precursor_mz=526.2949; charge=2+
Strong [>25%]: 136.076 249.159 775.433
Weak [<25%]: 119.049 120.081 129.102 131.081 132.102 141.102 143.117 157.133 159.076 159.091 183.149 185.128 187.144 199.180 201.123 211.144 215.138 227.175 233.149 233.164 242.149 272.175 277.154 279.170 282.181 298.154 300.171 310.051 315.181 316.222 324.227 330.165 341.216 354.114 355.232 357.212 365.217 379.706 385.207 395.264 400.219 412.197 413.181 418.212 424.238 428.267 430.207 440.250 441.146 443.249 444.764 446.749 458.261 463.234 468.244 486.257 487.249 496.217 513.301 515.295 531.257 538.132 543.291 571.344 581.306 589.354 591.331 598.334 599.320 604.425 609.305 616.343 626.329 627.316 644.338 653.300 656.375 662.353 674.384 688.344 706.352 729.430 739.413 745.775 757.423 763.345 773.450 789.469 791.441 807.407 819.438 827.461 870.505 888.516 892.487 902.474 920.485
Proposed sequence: YLWKDLTL
Estimated probability: 0.99
Molecular formula: C52H78N10O13; Calculated mass: 1050.5750 Da; Error: +0.3 ppm; Share of listed intensity explained: 71%; Protein: Tryptophan--tRNA ligase, cytoplasmic (WARS1, P23381); Residues: 201-208; Observed mass: 1050.575 Da
Fragment assignments: 132.10 (y(1)); 233.15 (y(2)); 589.35 (y(5)); 775.43 (y(6)); 888.52 (y(7)); 444.76 (y(7)^2); 277.15 (b(2)); 463.23 (b(3)); 591.33 (b(4)); 706.35 (b(5)); 819.44 (b(6)); 920.49 (b(7)); 215.14 (y(2)-18); 443.25 (y(4)-18); 571.34 (y(5)-18); 757.42 (y(6)-18); 379.71 (y(6)-17^2); 870.51 (y(7)-18); 688.34 (b(5)-18); 902.47 (b(7)-18); 249.16 (a(2)); 791.44 (a(6)); 892.49 (a(7)); 272.18 (internal LW-28); 300.17 (internal LW); 315.18 (internal WK); 330.17 (internal DLT); 357.21 (internal KDL); 428.27 (internal LWK); 430.21 (internal WKD); 458.26 (internal KDLT); 543.29 (internal LWKD); 136.08 (imm(Y)); 159.09 (imm(W))

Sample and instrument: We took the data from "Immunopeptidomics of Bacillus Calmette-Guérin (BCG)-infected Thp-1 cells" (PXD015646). The analysis was done without digesting the sample with a protease. The instrument was Orbitrap Fusion Lumos.